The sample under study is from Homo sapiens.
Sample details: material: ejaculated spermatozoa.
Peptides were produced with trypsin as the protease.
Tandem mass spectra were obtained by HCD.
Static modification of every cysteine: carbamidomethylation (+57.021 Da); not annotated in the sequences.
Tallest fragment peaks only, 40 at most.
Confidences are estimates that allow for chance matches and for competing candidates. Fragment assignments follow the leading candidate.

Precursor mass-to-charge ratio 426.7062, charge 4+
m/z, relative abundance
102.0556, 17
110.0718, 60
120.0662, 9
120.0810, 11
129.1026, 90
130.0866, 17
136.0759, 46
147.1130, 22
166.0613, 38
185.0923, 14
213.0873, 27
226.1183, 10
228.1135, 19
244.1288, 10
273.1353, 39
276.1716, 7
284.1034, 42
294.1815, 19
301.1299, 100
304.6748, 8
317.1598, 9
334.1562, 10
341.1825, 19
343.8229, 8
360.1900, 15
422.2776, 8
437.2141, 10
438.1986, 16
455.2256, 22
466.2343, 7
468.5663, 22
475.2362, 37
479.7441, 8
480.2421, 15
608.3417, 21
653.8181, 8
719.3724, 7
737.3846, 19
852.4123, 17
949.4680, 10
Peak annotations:
y_1: 147.1130
y_2: 294.1815
y_3: 422.2776
y_5: 608.3417
y_5^2: 304.6748
y_6: 737.3846
y_8: 949.4680
y_8^2: 475.2362
y_8^3: 317.1598
y_11^2: 653.8181
y_12^3: 468.5663
b_2: 301.1299
y_1-H2O: 129.1026
y_1-NH3: 130.0866
y_2-H2O: 276.1716
y_6-H2O: 719.3724
y_6-H2O^2: 360.1900
y_8-H2O^2: 466.2343
a_2: 273.1353
prec^2: 852.4123
internal-PD-CO: 185.0923
internal-PD: 213.0873
internal-DK: 244.1288
internal-PDK: 341.1825
internal-PDKN: 455.2256
E immonium: 102.0556
H immonium: 110.0718
F immonium: 120.0810
Y immonium: 136.0759
Ranking:
* YHPDKNPDEGEKFK [70%]
* YHPDKNPN[Deamidated]EGEKFK [20%]